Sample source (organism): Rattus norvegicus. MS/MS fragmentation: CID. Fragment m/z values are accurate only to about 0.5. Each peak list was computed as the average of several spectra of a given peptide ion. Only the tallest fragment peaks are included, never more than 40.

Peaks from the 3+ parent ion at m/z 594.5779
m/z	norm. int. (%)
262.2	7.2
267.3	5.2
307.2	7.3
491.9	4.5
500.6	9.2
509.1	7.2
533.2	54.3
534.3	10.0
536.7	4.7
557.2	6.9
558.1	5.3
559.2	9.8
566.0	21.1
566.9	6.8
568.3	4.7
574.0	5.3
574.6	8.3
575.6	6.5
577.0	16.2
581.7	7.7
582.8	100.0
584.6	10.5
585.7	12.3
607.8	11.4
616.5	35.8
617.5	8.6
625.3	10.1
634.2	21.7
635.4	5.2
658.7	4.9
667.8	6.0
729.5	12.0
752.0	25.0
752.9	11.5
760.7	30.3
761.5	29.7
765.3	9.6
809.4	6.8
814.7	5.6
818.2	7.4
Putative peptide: FNWNHC(+57.02)GTMTPEC(+57.02)K
Chance of being right: 99%
Not ruled out: none in contention
Modified residues: carbamidomethylation on C6 and carbamidomethylation on C13; Chemical formula: C75H108N22O23S3; Theoretical neutral mass: 1780.7120 Da; Intensity explained: 44%; Stretches of unproven order: F1-N2, N4-T8, P11-E12, C13-K14
Identified fragments: 262.2 b2, 267.3 y4(2+), 307.2 y2, 509.1 b8(2+), 533.2 y4, 534.3 y4 13C, 574.6 b9(2+), 616.5 b10-H2O(2+), 625.3 b10(2+), 634.2 y5, 667.8 y11(2+), 729.5 b12-H2O(2+), 752.0 y12-H2O(2+), 760.7 y12(2+), 765.3 y6